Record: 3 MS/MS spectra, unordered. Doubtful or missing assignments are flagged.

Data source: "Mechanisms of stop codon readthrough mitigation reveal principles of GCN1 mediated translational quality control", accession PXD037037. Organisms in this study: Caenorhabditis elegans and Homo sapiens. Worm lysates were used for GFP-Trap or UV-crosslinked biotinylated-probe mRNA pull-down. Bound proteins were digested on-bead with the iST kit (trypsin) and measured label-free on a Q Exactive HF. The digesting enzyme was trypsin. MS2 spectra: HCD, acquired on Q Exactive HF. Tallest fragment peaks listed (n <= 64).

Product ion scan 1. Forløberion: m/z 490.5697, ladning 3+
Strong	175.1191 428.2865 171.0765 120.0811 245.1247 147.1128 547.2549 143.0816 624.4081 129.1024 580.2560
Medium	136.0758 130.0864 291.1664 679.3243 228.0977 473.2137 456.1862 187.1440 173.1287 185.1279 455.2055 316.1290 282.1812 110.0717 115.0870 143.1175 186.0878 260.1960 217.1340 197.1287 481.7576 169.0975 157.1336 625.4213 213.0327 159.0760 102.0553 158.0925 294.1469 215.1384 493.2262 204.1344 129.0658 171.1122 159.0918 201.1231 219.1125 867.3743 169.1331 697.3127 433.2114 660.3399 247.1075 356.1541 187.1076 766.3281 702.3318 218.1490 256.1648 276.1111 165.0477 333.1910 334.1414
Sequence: M(+15.99)K(+58.01)VNPFVSSDSGK (prob. 75%)
Precursor neutral mass: 1468.687 Da
Assigned peaks:
m/z 120.0811: immonium F
m/z 129.1024: y1-H2O
m/z 130.0864: y1-NH3
m/z 147.1128: y1
m/z 187.1076: y2-NH3
m/z 204.1344: y2
m/z 291.1664: y3
m/z 316.1290: b2-H2O
m/z 334.1414: b2
m/z 433.2114: b3
m/z 493.2262: y5
m/z 547.2549: b4
m/z 580.2560: y6
m/z 679.3243: y7

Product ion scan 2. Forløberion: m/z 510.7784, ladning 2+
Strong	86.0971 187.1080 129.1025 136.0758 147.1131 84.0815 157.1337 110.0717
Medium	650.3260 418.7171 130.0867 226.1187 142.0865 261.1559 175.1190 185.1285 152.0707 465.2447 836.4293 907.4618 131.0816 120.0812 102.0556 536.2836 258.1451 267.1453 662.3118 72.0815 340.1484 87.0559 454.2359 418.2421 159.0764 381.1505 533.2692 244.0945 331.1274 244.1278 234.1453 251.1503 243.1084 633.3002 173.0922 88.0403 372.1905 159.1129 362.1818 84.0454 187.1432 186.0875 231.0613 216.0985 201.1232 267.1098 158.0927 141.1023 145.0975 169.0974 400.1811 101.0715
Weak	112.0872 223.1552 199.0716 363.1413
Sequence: LAK(+58.01)NAGFNK (prob. 75%)
Precursor neutral mass: 1019.542 Da
Assigned peaks:
m/z 84.0815: immonium K-NH3
m/z 86.0971: immonium L/I
m/z 87.0559: immonium N
m/z 120.0812: immonium F
m/z 129.1025: y1-H2O
m/z 130.0867: y1-NH3
m/z 147.1131: y1
m/z 157.1337: a2
m/z 185.1285: b2
m/z 243.1084: internal NAG
m/z 244.1278: y2-NH3
m/z 261.1559: y2
m/z 372.1905: b7-NH3++
m/z 418.7171: y7++
m/z 454.2359: y8++
m/z 465.2447: y4
m/z 536.2836: y5
m/z 633.3002: y6-NH3
m/z 650.3260: y6
m/z 836.4293: y7
m/z 907.4618: y8

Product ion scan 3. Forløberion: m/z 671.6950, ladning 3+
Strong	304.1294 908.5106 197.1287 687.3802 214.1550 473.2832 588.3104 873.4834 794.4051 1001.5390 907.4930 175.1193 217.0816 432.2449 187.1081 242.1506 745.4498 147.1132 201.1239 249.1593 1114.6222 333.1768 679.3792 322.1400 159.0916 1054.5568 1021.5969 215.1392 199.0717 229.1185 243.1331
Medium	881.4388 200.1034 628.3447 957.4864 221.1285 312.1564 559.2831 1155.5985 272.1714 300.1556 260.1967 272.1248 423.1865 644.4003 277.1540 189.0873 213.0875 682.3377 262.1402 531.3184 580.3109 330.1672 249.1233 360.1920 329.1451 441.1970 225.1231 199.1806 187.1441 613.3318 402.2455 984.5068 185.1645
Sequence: QLSELEAQIQK(+58.01)VDAGAVR (prob. 75%)
Precursor neutral mass: 2012.063 Da
Assigned peaks:
m/z 175.1193: y1
m/z 200.1034: internal AGA
m/z 214.1550: a2
m/z 225.1231: b2-NH3
m/z 242.1506: b2
m/z 312.1564: b3-NH3
m/z 329.1451: internal EAQ
m/z 330.1672: internal LSE
m/z 402.2455: y4
m/z 441.1970: b4-NH3
m/z 473.2832: y5
m/z 588.3104: y6
m/z 613.3318: y11-NH3++
m/z 682.3377: b6-H2O
m/z 687.3802: y7
m/z 873.4834: y8
m/z 881.4388: b8-H2O
m/z 984.5068: y9-NH3
m/z 1001.5390: y9
m/z 1114.6222: y10